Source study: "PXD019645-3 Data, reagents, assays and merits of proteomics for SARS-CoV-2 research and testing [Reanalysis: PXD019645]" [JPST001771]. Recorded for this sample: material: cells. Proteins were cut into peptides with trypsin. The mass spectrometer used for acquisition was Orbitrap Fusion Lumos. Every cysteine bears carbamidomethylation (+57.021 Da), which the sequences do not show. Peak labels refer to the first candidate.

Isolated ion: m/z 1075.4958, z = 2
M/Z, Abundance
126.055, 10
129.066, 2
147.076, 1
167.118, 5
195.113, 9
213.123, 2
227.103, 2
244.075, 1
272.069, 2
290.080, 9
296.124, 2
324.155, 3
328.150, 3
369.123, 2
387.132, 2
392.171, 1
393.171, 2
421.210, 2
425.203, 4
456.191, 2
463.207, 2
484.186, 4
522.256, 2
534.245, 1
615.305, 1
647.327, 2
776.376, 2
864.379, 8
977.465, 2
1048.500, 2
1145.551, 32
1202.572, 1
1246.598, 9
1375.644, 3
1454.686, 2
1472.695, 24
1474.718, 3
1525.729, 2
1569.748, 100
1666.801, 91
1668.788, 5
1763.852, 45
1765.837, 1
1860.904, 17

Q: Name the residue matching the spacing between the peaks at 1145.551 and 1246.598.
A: The distance between the peaks is 101.047, which fits the residue mass of threonine (T), 101.048.

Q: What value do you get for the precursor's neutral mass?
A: Using (m/z − 1.00728) × 2, the mass is 2148.977 Da.

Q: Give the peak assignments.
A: [(1569.748, "y15"), (1666.801, "y16"), (1763.852, "y17"), (1145.551, "y11"), (1472.695, "y14"), (1860.904, "y18"), (195.113, "int(PP)"), (290.080, "b2"), (1246.598, "y12"), (864.379, "y8"), (167.118, "int(PP-CO)"), (484.186, "b4"), (425.203, "int(PPET)"), (324.155, "int(PPE)"), (328.150, "int(PET)"), (1375.644, "y13"), (369.123, "b3-H2O"), (272.069, "b2-H2O"), (977.465, "y9"), (776.376, "y15-H2O++"), (227.103, "int(PE)"), (387.132, "b3"), (421.210, "int(PPPE)"), (463.207, "y4"), (456.191, "a4"), (647.327, "y6"), (1048.500, "y10"), (522.256, "int(PPPET)"), (1454.686, "y14-H2O"), (392.171, "y3"), (534.245, "y5")]

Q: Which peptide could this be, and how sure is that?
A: ECPPPPPETPALGCLAACGR
Reliability: 99%
Other contenders: n/a

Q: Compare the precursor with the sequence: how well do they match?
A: From the calculated m/z, 1075.4950, an error of +0.7 ppm follows.

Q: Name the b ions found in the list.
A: b2, b3 and b4.

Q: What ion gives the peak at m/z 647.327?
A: The m/z 647.327 peak is y6, meaning the last 6 residues (LAACGR), charge 1+.